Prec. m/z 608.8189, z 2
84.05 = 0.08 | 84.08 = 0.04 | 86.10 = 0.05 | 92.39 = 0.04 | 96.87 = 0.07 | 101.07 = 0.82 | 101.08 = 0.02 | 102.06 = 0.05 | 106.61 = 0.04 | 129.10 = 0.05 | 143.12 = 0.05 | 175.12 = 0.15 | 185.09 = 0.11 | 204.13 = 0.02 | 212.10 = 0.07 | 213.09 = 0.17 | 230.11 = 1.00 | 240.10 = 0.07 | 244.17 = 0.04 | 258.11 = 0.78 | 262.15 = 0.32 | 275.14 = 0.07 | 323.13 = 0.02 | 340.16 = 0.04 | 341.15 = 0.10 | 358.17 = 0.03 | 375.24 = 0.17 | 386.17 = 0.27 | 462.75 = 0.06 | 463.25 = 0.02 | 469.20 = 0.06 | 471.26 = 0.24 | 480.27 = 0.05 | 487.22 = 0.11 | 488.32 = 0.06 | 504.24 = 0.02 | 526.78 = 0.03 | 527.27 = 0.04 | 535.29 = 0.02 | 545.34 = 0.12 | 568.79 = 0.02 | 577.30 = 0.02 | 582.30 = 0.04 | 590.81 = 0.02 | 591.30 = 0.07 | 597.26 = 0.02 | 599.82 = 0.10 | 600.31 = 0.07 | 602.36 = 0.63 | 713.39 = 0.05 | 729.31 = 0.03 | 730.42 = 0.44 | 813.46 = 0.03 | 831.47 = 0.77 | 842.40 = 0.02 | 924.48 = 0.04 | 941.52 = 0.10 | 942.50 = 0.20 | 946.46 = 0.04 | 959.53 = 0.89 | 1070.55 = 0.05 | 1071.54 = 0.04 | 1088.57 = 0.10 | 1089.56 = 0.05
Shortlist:
1) [Carbamidomethyl]-AEQTQGGLISR | more likely than not, 80%
Assignments: 84.05 -> imm. E-H2O; 86.10 -> imm. L/I; 101.07 -> a1+; 102.06 -> imm. E; 175.12 -> y1+; 230.11 -> a2+; 240.10 -> b2-H2O+; 258.11 -> b2+; 262.15 -> y2+; 358.17 -> a3+; 375.24 -> y3+; 386.17 -> b3+; 469.20 -> b4-H2O+; 471.26 -> y9-H2O++; 480.27 -> y9++; 487.22 -> b4+; 488.32 -> y4+; 545.34 -> y5+; 597.26 -> b5-H2O+; 599.82 -> p-H2O++; 600.31 -> p-NH3++; 602.36 -> y6+; 713.39 -> y7-NH3+; 729.31 -> b7+; 730.42 -> y7+; 813.46 -> y8-H2O+; 831.47 -> y8+; 842.40 -> b8+; 941.52 -> y9-H2O+; 942.50 -> y9-NH3+; 959.53 -> y9+; 1070.55 -> y10-H2O+; 1071.54 -> y10-NH3+; 1088.57 -> y10+

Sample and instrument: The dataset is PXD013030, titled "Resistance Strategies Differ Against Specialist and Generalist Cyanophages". Sample conditions: organism: Synechococcus; treatment: cyanophage infection. Digestion enzyme: trypsin. Instrument = Q Exactive; fragmentation = HCD.